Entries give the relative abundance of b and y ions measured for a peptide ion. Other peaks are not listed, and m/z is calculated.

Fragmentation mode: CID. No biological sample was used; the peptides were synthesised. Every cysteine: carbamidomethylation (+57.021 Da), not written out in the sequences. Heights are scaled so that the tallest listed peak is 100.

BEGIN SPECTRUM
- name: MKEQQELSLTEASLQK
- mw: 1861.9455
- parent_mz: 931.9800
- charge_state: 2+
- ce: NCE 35
m/z;Int.;annotation
275.1714;3;y2
388.2554;10;y3
389.1853;13;b3
475.2875;20;y4
517.2439;10;b4
546.3246;37;y5
645.3025;7;b5
659.3214;3;b11²⁺
673.8618;7;y12²⁺
675.3672;27;y6
694.8400;3;b12²⁺
738.3560;7;b13²⁺
774.3451;13;b6
776.4149;73;y7
794.8980;7;b14²⁺
802.4123;10;y14²⁺
858.9273;23;b15²⁺
866.4598;30;y15²⁺
887.4291;50;b7
889.4989;57;y8
974.4612;20;b8
976.5309;100;y9
1087.5452;30;b9
1089.6150;73;y10
1188.5929;13;b10
1218.6576;57;y11
1317.6355;20;b11
1346.7162;27;y12
1388.6726;17;b12
1474.7748;13;y13
1475.7046;27;b13
1588.7887;13;b14
1603.8174;27;y14
1716.8473;23;b15
END SPECTRUM

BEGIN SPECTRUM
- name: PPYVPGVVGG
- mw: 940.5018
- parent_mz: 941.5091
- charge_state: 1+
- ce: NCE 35
m/z;Int.;annotation
358.1761;12;b3
457.2445;61;b4
485.2718;100;y6
554.2973;4;b5
584.3402;18;y7
611.3188;12;b6
710.3872;71;b7
747.4036;4;y8
809.4556;78;b8
844.4564;19;y9
866.4771;18;b9
END SPECTRUM

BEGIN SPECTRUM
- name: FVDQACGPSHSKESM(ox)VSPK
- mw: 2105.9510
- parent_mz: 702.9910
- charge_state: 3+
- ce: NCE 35
m/z;Int.;annotation
244.1656;2;y2
247.1441;3;b2
362.1711;3;b3
490.2296;2;b4
504.7552;2;y9²⁺
561.2667;4;b5
573.2846;2;y10²⁺
577.3014;5;y5
616.8006;2;y11²⁺
657.7984;5;b12²⁺
664.3334;2;y6
665.3270;6;y12²⁺
693.8377;48;y13²⁺
721.2974;1;b6
722.3197;1;b13²⁺
765.8357;4;b14²⁺
773.8531;31;y14²⁺
778.3188;2;b7
793.3760;2;y7
809.3716;32;y15²⁺
839.3534;1;b15²⁺
873.4009;15;y16²⁺
930.9144;100;y17²⁺
932.4036;5;b17²⁺
980.9301;4;b18²⁺
END SPECTRUM

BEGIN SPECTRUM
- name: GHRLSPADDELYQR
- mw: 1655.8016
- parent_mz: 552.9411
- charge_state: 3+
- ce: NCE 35
m/z;Int.;annotation
175.1190;4;y1
195.0876;3;b2
276.1561;5;b5²⁺
290.1661;4;y4²⁺
303.1775;17;y2
324.6824;5;b6²⁺
351.1888;8;b3
360.2010;30;b7²⁺
412.2009;3;y6²⁺
417.7145;42;b8²⁺
464.2728;5;b4
466.2408;100;y3
469.7143;3;y7²⁺
475.2279;54;b9²⁺
539.7493;77;b10²⁺
579.3250;56;y4
596.2913;89;b11²⁺
597.2753;11;y10²⁺
653.8173;1;y11²⁺
677.8229;21;b12²⁺
708.3675;21;y5
719.3947;11;b7
731.8679;6;y12²⁺
741.8522;20;b13²⁺
823.3945;18;y6
834.4217;9;b8
938.4214;17;y7
949.4486;3;b9
1009.4585;5;y8
1078.4912;6;b10
1106.5112;2;y9
END SPECTRUM

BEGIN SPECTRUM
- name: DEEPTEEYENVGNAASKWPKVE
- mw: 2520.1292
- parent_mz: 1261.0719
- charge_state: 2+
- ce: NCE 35
m/z;Int.;annotation
375.2238;3;y3
472.2766;35;y4
572.2198;3;b5
658.3559;22;y5
701.2625;4;b6
786.4509;9;y6
830.3051;8;b7
846.4230;4;y15²⁺
873.4828;17;y7
910.9443;4;y16²⁺
944.5200;15;y8
975.4656;8;y17²⁺
993.3683;8;b8
1015.5571;12;y9
1025.4373;2;b18²⁺
1025.9895;3;y18²⁺
1073.9636;6;b19²⁺
1074.5159;97;y19²⁺
1122.4110;14;b9
1129.6000;17;y10
1138.0111;3;b20²⁺
1139.0371;17;y20²⁺
1186.6215;58;y11
1187.5453;91;b21²⁺
1203.5585;100;y21²⁺
1236.4539;5;b10
1285.6899;9;y12
1335.5223;19;b11
1392.5437;3;b12
1399.7328;24;y13
1506.5867;2;b13
1528.7754;14;y14
1577.6238;6;b14
1648.6609;5;b15
1691.8387;19;y15
1735.6930;2;b16
1820.8813;7;y16
1863.7880;4;b17
1949.9240;1;y17
END SPECTRUM

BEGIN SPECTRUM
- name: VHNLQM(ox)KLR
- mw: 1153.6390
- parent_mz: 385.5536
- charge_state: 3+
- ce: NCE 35
m/z;Int.;annotation
175.1190;3;y1
208.6526;7;y3²⁺
237.1346;40;b2
282.1703;3;y4²⁺
288.2030;7;y2
346.1996;7;y5²⁺
351.1775;7;b3
370.1814;7;b6²⁺
402.7416;10;y6²⁺
416.2980;7;y3
459.7631;100;y7²⁺
464.2616;3;b4
528.2925;27;y8²⁺
563.3334;7;y4
END SPECTRUM

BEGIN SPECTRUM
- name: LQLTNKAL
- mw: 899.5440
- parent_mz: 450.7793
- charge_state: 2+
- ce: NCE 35
m/z;Int.;annotation
132.1019;4;y1
203.1390;4;y2
242.1499;53;b2
349.7134;2;b6²⁺
355.2340;18;b3
385.2320;29;b7²⁺
394.2372;10;y7²⁺
546.3246;31;y5
659.4086;100;y6
698.4196;8;b6
769.4567;27;b7
787.4672;8;y7
END SPECTRUM